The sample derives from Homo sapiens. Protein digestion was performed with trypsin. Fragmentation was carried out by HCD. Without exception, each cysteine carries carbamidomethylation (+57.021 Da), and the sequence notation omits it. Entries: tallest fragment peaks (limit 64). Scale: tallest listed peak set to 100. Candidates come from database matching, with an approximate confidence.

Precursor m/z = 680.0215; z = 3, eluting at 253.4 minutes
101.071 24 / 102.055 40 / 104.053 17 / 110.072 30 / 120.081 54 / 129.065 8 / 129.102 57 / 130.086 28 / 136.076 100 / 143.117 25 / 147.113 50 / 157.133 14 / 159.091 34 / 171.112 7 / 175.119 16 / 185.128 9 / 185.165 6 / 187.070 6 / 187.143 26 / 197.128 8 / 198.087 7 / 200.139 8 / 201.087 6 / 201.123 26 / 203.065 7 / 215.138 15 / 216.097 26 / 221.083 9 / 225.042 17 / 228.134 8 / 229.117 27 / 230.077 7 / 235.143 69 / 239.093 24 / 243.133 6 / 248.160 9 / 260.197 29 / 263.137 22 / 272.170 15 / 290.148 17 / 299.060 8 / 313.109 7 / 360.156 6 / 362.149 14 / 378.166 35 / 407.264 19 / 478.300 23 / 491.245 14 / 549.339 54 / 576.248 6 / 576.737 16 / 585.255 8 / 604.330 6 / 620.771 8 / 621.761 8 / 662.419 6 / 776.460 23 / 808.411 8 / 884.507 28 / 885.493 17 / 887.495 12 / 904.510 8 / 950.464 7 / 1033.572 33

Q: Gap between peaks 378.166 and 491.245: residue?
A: The difference is 113.079, which corresponds to leucine or isoleucine (L/I), residue mass 113.084.

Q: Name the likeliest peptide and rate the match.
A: YVDLLDNTAEQNIAAFLK [99%]

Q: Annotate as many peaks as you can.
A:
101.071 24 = immonium Q / 102.055 40 = immonium E / 104.053 17 = unknown / 110.072 30 = unknown / 120.081 54 = immonium F / 129.065 8 = unknown / 129.102 57 = y1-H2O / 130.086 28 = y1-NH3 / 136.076 100 = immonium Y / 143.117 25 = unknown / 147.113 50 = y1 / 157.133 14 = internal IA-CO / 159.091 34 = unknown / 171.112 7 = unknown / 175.119 16 = unknown / 185.128 9 = internal IA / 185.165 6 = unknown / 187.070 6 = unknown / 187.143 26 = unknown / 197.128 8 = unknown / 198.087 7 = internal NT-H2O / 200.139 8 = internal NI-CO / 201.087 6 = internal AE / 201.123 26 = internal DL-CO / 203.065 7 = unknown / 215.138 15 = unknown / 216.097 26 = internal NT / 221.083 9 = unknown / 225.042 17 = unknown / 228.134 8 = internal NI / 229.117 27 = internal DL / 230.077 7 = internal DN / 235.143 69 = a2 / 239.093 24 = unknown / 243.133 6 = unknown / 248.160 9 = unknown / 260.197 29 = y2 / 263.137 22 = b2 / 272.170 15 = unknown / 290.148 17 = internal AAF / 299.060 8 = unknown / 313.109 7 = unknown / 360.156 6 = b3-H2O / 362.149 14 = unknown / 378.166 35 = b3 / 407.264 19 = y3 / 478.300 23 = y4 / 491.245 14 = b4 / 549.339 54 = y5 / 576.248 6 = unknown / 576.737 16 = unknown / 585.255 8 = unknown / 604.330 6 = b5 / 620.771 8 = unknown / 621.761 8 = unknown / 662.419 6 = y6 / 776.460 23 = y7 / 808.411 8 = unknown / 884.507 28 = unknown / 885.493 17 = unknown / 887.495 12 = y8-NH3 / 904.510 8 = y8 / 950.464 7 = unknown / 1033.572 33 = y9

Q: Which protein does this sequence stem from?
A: Dynein axonemal heavy chain 3 (DNAH3, Q8TD57), residues 613 to 630.